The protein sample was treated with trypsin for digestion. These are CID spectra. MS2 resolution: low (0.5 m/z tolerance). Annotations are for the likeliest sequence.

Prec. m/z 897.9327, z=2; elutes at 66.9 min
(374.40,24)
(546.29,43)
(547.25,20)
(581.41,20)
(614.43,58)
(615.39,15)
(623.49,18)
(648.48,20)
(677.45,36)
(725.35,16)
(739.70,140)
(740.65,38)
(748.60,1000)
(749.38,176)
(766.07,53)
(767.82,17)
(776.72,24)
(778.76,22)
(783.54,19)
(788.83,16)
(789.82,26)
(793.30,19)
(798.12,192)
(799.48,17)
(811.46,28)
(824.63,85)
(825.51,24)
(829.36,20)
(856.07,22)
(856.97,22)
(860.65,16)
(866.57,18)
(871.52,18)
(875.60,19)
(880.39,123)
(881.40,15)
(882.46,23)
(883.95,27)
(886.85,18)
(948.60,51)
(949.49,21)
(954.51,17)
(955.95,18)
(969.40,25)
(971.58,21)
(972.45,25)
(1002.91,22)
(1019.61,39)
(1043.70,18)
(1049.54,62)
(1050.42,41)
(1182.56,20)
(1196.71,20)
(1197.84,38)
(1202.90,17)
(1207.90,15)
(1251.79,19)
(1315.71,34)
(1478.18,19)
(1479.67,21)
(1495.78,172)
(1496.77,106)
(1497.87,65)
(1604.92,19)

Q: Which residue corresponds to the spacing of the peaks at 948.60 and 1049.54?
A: Observed difference: 100.94. Matching residue: threonine (T). Residue mass: 101.05.

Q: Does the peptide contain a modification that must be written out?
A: No, there is none to report.

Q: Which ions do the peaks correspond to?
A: [(374.40, "y3"), (546.29, "y5"), (677.45, "y6"), (776.72, "y7"), (948.60, "y9"), (1049.54, "y10"), (1495.78, "y14"), (748.60, "y14++"), (798.12, "y15++"), (1019.61, "b10"), (739.70, "y14-H2O++"), (829.36, "b8-H2O"), (547.25, "y5 13C"), (949.49, "y9 13C"), (1050.42, "y10 13C"), (1496.77, "y14 13C")]

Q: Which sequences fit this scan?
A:
* VTVPDSFTGDVMGDLNK	0.99

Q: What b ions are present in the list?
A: b10.

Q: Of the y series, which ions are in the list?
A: y3, y5, y6, y7, y9, y10, y14 and y15.